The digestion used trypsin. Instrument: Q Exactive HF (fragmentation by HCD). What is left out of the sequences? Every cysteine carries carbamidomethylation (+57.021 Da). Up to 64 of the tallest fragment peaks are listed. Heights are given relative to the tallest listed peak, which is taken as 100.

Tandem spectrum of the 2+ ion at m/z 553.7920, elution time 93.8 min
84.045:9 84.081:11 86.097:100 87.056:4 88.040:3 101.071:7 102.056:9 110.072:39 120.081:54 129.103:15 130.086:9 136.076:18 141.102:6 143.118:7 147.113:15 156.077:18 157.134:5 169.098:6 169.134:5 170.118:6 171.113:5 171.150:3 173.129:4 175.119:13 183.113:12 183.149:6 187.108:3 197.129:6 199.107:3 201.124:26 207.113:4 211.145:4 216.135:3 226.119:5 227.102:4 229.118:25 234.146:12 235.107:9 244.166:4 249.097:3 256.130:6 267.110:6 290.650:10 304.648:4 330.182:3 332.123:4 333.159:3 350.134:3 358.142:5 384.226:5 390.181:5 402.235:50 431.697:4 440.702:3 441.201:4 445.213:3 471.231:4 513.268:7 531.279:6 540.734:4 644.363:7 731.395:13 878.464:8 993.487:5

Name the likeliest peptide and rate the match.
IDFSIEPASK (0.99)

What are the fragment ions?
immonium L/I (86.10), immonium F (120.08), y4+ (402.24), a2+ (201.12), b2+ (229.12), y1-H2O+ (129.10), y1+ (147.11), y7+ (731.40), y2+ (234.15), immonium K-NH3 (84.08), immonium E-H2O (84.05), immonium E (102.06), y1-NH3+ (130.09), FS internal (235.11), y8+ (878.46), y5-H2O+ (513.27), y6+ (644.36), PA internal (169.10), y5+ (531.28), PAS internal (256.13), PA-CO internal (141.10), y9+ (993.49), y4-H2O+ (384.23), FS-CO internal (207.11), EP internal (227.10), DFS-H2O internal (332.12), immonium D (88.04), DFS internal (350.13), b4-H2O+ (445.21), EP-CO internal (199.11), y2-H2O+ (216.14)

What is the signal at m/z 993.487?
Ion y9+ is the peak at m/z 993.487: the last 9 residues (DFSIEPASK), charge 1+.

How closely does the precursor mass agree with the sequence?
m/z (calc) = 553.7900; error = +3.5 ppm.

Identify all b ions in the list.
b2.

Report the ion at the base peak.
m/z 86.097 = immonium L/I; the immonium ion of leucine or isoleucine.